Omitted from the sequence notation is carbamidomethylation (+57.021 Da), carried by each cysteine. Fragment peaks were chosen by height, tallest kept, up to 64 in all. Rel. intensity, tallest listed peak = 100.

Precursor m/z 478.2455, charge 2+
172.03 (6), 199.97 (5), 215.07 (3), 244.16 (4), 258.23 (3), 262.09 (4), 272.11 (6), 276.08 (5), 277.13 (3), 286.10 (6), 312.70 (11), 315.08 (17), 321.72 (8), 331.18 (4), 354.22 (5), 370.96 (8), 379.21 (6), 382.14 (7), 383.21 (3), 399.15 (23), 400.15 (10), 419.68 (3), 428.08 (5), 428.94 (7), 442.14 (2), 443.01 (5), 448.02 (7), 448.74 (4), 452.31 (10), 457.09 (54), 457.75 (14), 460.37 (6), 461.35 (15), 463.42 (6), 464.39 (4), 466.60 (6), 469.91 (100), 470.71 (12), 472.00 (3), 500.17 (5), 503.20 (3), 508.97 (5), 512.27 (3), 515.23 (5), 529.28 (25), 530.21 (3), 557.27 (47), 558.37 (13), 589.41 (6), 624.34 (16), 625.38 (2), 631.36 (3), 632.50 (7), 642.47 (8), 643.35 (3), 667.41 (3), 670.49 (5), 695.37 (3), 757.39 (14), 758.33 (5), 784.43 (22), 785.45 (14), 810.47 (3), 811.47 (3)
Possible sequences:
  [Carbamyl]-QNLPESPK | 90%
Modified residues: carbamylation on the N-terminus
Elemental formula: C40H66N12O15
Theoretical neutral mass: 954.4771 Da
Matched intensity: 27%
Cleavages seen: 6 of 7
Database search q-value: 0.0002
Source protein: Purine nucleoside phosphorylase 1 (punA, P46354)
Observed mass: 954.476 Da
Order not fixed by the main ion series: P7-K8
What each peak is:
172.03 6 b1
199.97 5 ?
215.07 3 ?
244.16 4 y2
258.23 3 a2
262.09 4 ?
272.11 6 ?
276.08 5 ?
277.13 3 ?
286.10 6 b2
312.70 11 ?
315.08 17 ?
321.72 8 ?
331.18 4 y3
354.22 5 ?
370.96 8 ?
379.21 6 ?
382.14 7 b3-NH3
383.21 3 b3-NH3 iso1
399.15 23 b3
400.15 10 ?
419.68 3 ?
428.08 5 ?
428.94 7 ?
442.14 2 y4-H2O
443.01 5 ?
448.02 7 ?
448.74 4 ?
452.31 10 ?
457.09 54 ?
457.75 14 ?
460.37 6 y4
461.35 15 ?
463.42 6 ?
464.39 4 ?
466.60 6 ?
469.91 100 ?
470.71 12 ?
472.00 3 ?
500.17 5 ?
503.20 3 ?
508.97 5 ?
512.27 3 ?
515.23 5 ?
529.28 25 ?
530.21 3 ?
557.27 47 y5
558.37 13 y5 iso1
589.41 6 ?
624.34 16 ?
625.38 2 ?
631.36 3 ?
632.50 7 ?
642.47 8 ?
643.35 3 ?
667.41 3 ?
670.49 5 y6
695.37 3 b6-NH3
757.39 14 ?
758.33 5 ?
784.43 22 y7
785.45 14 y7 iso1
810.47 3 ?
811.47 3 ?

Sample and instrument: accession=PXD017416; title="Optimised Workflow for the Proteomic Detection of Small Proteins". In terms of species, the sample is from Bacillus subtilis subsp. subtilis str. 168. Experimental condition: strain: 168 trp+; material: cells; extract: Lys-C digest; method: LTQ Orbitrap Elite, CID. Note that fragmentation was by CID. MS2 resolution: low (0.5 m/z tolerance).